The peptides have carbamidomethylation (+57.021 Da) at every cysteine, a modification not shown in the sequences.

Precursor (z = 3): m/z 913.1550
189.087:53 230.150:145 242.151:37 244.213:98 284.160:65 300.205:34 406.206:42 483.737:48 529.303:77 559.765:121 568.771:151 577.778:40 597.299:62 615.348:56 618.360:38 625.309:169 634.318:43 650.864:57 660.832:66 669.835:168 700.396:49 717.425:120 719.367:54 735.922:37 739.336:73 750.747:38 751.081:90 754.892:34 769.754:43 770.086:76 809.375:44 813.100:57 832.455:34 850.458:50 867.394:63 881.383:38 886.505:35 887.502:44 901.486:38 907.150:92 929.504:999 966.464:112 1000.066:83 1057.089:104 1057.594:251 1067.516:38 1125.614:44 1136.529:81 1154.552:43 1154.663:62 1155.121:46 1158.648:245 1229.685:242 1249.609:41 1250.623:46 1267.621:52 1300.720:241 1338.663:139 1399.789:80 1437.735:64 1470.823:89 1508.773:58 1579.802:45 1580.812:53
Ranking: {"STLEGHNGAVTSIAVAATKPDVLVSGSR": "99%"}
Modifications: none
Elemental formula: C116H197N35O41
Precursor error: +0.9 ppm
Explained intensity: 84%
Cleavages seen: 19 of 27
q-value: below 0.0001
Residues the ladder does not order: S1-T2, L3-G5, G8-A9, L23-V24, S25-R28
Matched peaks: y(9) at 929.504, y(10) at 1057.594, y(11) at 1158.648, y(12) at 1229.685, y(13) at 1300.720, b(13)-H2O^2+ at 625.309, b(14)^2+ at 669.835, b(12)-H2O^2+ at 568.771, int(TK) at 230.150, b(14) at 1338.663, y(7) at 717.425, b(10) at 966.464, y(22)^2+ at 1057.089, precursor-H2O^3+ at 907.150, y(15) at 1470.823, y(21)^2+ at 1000.066, b(12)-H2O at 1136.529, y(14) at 1399.789, y(10)^2+ at 529.303, b(7) at 739.336, b(14)-H2O^2+ at 660.832, b(3)-H2O at 284.160, b(15) at 1437.735, b(9) at 867.394, b(16) at 1508.773, y(13)^2+ at 650.864, y(12)^2+ at 615.348, b(15)^2+ at 719.367, b(17) iso1 at 1580.812, b(2) at 189.087, b(13) at 1267.621, y(26)^3+ at 850.458, y(14)^2+ at 700.396, b(10)^2+ at 483.737, b(17) at 1579.802, y(23)^2+ at 1125.614, b(12) at 1154.552, b(13)^2+ at 634.318, y(4) at 406.206, b(13)-H2O at 1249.609, b(12)^2+ at 577.778, y(6) at 618.360, b(11) at 1067.516, int(AVA) at 242.151, y(15)^2+ at 735.922, y(18)^2+ at 886.505, y(8) at 832.455, b(16)^2+ at 754.892

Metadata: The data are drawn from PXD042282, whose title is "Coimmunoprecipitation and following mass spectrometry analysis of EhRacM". The sample material stems from Entamoeba histolytica HM-1:IMSS. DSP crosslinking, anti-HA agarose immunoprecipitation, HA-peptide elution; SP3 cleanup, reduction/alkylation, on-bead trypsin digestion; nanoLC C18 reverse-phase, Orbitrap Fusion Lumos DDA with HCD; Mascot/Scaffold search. Conditions of this sample: strain: HM-1:IMSS; material: trophozoites; genotype: HA-EhRacM overexpression; treatment: DSP crosslinking; medium: BIS medium; extract: anti-HA co-immunoprecipitation eluate. The protease used was trypsin. Measured on Orbitrap Fusion Lumos.